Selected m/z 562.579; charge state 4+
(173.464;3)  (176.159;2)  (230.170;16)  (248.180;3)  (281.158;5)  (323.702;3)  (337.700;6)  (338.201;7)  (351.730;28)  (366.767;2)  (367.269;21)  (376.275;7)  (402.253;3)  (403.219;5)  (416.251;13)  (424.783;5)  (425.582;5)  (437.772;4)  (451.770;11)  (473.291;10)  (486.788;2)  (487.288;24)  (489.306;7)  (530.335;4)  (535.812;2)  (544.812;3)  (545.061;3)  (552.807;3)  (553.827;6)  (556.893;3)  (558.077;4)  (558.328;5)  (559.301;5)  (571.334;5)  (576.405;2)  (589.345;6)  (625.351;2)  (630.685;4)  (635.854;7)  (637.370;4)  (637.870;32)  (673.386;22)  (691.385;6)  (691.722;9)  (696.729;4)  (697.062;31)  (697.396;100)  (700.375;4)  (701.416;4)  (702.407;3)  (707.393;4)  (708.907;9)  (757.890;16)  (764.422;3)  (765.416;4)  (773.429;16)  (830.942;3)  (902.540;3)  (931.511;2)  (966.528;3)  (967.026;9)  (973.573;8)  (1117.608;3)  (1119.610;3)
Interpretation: [TMT6plex]-K[TMT6plex]DEAAPAEEDK[TMT6plex]K[TMT6plex] (prob. 0.99)
Modifications: a TMT 6/10/11-plex tag on the N-terminus, a TMT 6/10/11-plex tag on K1, a TMT 6/10/11-plex tag on K11 and a TMT 6/10/11-plex tag on K12 | Molecular formula: C87[13C]16H171N19[15N]4O31 | Monoisotopic mass: 2246.2930 Da | Share of listed intensity explained: 53% | Observed mass: 2246.287 Da | Order not shown by the fragments: none
Marked peaks: 376.275 = y1, 367.269 = y2++, 424.783 = y3++, 489.306 = y4++, 553.827 = y5++, 589.345 = y6++, 637.870 = y7++, 425.582 = y7+++, 673.386 = y8++, 708.907 = y9++, 773.429 = y10++, 830.942 = y11++, 351.730 = b2++, 416.251 = b3++, 902.540 = b4, 451.770 = b4++, 973.573 = b5, 487.288 = b5++, 535.812 = b6++, 571.334 = b7++, 635.854 = b8++, 700.375 = b9++, 757.890 = b10++, 764.422 = y10-H2O++, 558.077 = p-H2O++++, 558.328 = p-NH3++++, 473.291 = int. DK[TMT6plex], 230.170 = whole tag

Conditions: Source organism: Thermochaetoides thermophila. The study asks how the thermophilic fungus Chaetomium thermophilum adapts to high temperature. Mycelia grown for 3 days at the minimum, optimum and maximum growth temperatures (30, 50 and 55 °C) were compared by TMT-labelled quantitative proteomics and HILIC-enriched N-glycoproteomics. Recorded for this sample: strain: CGMCC 3.17990; material: mycelium; medium: CCM medium; time: 3 days growth; temperature: 30, 50 and 55 °C mixed in one TMT set; fraction: 5. Enzyme: trypsin. The mass spectrometer used was Q Exactive Plus, with HCD as the fragmentation method.